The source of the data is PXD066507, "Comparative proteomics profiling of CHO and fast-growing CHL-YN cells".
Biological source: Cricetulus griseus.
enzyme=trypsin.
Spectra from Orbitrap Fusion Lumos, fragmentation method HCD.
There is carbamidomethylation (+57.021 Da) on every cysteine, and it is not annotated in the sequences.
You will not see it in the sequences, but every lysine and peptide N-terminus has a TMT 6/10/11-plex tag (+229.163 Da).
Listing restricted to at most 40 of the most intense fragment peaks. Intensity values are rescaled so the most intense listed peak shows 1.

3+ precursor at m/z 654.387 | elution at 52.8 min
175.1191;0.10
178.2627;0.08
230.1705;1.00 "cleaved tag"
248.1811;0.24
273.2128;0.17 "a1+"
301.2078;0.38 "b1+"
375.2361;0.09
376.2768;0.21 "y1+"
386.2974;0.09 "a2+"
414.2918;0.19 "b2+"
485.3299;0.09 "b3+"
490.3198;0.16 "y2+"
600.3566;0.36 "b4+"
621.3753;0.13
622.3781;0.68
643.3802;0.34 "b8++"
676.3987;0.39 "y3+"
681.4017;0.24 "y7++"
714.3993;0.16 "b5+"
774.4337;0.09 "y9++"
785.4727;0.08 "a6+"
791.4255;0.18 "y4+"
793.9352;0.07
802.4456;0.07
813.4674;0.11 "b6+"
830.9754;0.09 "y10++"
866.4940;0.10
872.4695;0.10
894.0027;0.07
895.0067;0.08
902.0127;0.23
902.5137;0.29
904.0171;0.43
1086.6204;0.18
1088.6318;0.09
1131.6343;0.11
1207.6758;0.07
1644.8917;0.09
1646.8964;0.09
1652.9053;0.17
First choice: AIADNVKDWNK, confident, 99%
PTMs: only the fixed ones
Theoretical neutral mass: 1960.1350 Da
Intensity explained: 55%
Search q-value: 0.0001
Observed mass: 1960.139 Da
Order not shown by the fragments: none